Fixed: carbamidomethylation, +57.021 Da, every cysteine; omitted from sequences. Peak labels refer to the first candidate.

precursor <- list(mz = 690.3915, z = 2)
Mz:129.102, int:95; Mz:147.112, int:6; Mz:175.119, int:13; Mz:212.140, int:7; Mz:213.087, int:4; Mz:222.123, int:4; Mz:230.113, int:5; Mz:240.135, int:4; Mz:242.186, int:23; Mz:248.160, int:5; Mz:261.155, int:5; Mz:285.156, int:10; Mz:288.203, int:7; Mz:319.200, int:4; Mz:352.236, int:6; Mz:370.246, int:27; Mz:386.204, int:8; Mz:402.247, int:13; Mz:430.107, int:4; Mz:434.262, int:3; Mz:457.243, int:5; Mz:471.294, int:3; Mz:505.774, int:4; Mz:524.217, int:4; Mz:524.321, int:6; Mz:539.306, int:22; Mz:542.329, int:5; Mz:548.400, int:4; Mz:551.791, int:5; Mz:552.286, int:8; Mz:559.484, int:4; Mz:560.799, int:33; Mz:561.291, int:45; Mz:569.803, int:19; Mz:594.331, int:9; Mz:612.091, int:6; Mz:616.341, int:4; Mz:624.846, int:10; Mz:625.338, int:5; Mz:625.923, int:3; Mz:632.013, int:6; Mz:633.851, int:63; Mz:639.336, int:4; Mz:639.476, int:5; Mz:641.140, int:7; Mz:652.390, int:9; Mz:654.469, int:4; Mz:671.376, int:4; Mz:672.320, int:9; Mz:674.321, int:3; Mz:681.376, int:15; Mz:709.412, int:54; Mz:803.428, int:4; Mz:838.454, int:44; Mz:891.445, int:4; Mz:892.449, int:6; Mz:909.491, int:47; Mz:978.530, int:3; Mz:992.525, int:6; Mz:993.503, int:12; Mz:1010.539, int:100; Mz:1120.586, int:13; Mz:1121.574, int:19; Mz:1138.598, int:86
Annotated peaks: 175.119 y1, 288.203 y2, 402.247 y3, 539.306 y4, 652.390 y5, 709.412 y6, 838.454 y7, 909.491 y8, 1010.539 y9, 505.774 y9 2+, 1138.598 y10, 569.803 y10 2+, 633.851 y11 2+, 242.186 b2, 370.246 b3, 471.294 b4, 542.329 b5, 671.376 b6, 978.530 b9, 992.525 y9-H2O, 993.503 y9-NH3, 1120.586 y10-H2O, 1121.574 y10-NH3, 560.799 y10-H2O 2+, 561.291 y10-NH3 2+, 624.846 y11-H2O 2+, 625.338 y11-NH3 2+, 352.236 b3-H2O, 524.321 b5-H2O, 594.331 b11-H2O 2+, 230.113 internal QT
Shortlist:
* IKQTAEGLHNLR: 99%
Calculated monoisotopic mass: 1378.7681 Da | Mass error: +0.3 ppm | Bonds covered: 11 of 11 | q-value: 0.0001 | Protein: Photosynthetic NDH subunit of lumenal location 2 (KIW84_023471, A0A9D4YFL2) | Position in protein: 113-124 | Measured neutral mass: 1378.768 Da

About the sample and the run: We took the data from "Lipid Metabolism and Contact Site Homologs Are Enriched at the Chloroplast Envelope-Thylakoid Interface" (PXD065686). The sample analysed here came from Lathyrus oleraceus. Experimental condition: material: chloroplast membrane fraction; extract: sucrose gradient membrane fraction, in-gel tryptic digest. The digestion used trypsin. Run on Orbitrap Eclipse.